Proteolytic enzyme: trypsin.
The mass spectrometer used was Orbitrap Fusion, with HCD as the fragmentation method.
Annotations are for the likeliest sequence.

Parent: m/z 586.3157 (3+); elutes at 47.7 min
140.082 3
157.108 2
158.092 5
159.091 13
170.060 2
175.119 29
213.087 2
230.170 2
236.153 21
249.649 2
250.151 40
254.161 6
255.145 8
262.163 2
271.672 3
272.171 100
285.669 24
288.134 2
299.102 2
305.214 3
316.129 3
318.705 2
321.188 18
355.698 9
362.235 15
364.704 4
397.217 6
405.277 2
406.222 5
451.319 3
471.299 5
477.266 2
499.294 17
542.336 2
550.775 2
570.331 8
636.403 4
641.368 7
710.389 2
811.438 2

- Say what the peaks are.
  175.119 is y1 | 272.171 is y2 | 362.235 is b1 | 499.294 is b2 | 250.151 is b2^2 | 570.331 is b3 | 285.669 is b3^2 | 641.368 is b4 | 321.188 is b4^2 | 364.704 is b5^2 | 157.108 is y1-H2O | 158.092 is y1-NH3 | 254.161 is y2-H2O | 255.145 is y2-NH3 | 710.389 is b5-H2O | 355.698 is b5-H2O^2 | 811.438 is b6-H2O | 406.222 is b6-H2O^2 | 471.299 is a2 | 542.336 is a3 | 213.087 is int DP | 288.134 is int TW | 316.129 is int WE | 159.091 is imm W | 305.214 is tag ion

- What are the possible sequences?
  (+304.21)-GHAASTWELLDPR
Estimated confidence: 99%

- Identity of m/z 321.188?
  The signal at m/z 321.188 is annotated b4^2: the first 4 residues (GHAA), charge 2+.

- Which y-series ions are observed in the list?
  y1 and y2.

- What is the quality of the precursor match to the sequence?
  Calculated m/z: 586.3149; error: +1.4 ppm.